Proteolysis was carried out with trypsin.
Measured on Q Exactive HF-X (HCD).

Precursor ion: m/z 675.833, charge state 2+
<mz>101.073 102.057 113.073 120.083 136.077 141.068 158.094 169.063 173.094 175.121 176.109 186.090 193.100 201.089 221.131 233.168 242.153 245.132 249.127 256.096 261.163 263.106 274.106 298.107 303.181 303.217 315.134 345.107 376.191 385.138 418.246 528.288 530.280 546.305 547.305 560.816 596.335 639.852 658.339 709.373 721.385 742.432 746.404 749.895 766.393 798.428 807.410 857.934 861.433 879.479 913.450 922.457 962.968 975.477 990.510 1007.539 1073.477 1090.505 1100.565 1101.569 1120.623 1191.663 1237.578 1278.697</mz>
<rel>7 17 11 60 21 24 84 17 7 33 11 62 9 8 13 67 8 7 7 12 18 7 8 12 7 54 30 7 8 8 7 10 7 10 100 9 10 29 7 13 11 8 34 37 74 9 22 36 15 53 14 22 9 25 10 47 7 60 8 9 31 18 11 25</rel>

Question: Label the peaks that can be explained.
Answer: y4 at 547.31 | y1-NH3 at 158.09 | a2 at 233.17 | y9 at 1090.51 | Imm-F at 120.08 | y6 at 746.40 | y1 at 175.12 | internal DAQ at 315.13 | y8 at 975.48 | b2 at 261.16 | y7 at 861.43 | y10 at 1237.58 | b3 at 376.19 | y5-NH3 at 658.34 | Imm-Q at 101.07 | y9-NH3 at 1073.48 | y2 at 303.18 | y4-NH3 at 530.28 | internal DND at 345.11

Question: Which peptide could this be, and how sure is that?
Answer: IFDNDAQPFQR 0.99

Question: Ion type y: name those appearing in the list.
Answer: y1, y2, y4, y6, y7, y8, y9 and y10.

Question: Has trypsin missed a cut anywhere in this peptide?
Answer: No missed sites.

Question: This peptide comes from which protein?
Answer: Glycosyltransferase (C122C_1025, A0A9Q3XU60, Leuconostoc gasicomitatum), residues 58 to 68.

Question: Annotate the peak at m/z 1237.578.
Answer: The identity of the m/z 1237.578 peak is y10: the last 10 residues (FDNDAQPFQR), charge 1+.